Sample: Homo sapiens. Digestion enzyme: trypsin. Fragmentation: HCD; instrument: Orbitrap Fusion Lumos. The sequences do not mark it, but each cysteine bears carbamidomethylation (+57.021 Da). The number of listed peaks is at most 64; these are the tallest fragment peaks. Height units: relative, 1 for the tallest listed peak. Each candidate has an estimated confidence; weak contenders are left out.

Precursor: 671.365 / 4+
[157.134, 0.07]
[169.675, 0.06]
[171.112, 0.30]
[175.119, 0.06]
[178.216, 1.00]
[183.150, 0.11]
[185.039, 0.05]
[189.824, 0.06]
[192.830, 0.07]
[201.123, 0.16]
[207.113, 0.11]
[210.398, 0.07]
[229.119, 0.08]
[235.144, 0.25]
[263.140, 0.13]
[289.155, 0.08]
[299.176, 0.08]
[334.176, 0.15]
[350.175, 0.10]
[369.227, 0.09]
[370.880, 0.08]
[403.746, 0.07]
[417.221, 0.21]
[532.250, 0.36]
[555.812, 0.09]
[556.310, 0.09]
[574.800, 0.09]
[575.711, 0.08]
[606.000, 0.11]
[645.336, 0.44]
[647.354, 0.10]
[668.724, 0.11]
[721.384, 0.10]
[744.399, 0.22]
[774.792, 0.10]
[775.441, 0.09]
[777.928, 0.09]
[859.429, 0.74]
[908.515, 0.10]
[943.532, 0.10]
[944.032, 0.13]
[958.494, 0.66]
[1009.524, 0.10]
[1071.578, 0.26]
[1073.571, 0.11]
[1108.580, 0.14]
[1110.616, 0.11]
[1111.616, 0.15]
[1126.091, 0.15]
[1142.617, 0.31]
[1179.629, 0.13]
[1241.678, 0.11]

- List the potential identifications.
  VAYVSFGPHAGK[+114.0429]LVAIVDVIDQNR, very strong

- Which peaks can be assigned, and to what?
  171.112 = b2 | 175.119 = y1 | 201.123 = int ID-CO | 229.119 = int ID | 235.144 = int YV-CO | 263.140 = int YV | 334.176 = b3 | 417.221 = y3 | 532.250 = y4 | 645.336 = y5 | 721.384 = b13^2 | 744.399 = y6 | 859.429 = y7 | 1071.578 = y9 | 1073.571 = y19-NH3^2 | 1142.617 = y10 | 1241.678 = y11

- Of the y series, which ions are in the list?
  y1, y3, y4, y5, y6, y7, y9, y10 and y11.

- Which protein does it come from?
  Large ribosomal subunit protein eL14 (RPL14, P50914), residues 12 to 35.

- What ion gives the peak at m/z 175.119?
  m/z 175.119 corresponds to y1, i.e. the last residue (R), charge 1+.

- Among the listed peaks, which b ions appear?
  b2, b3 and b13.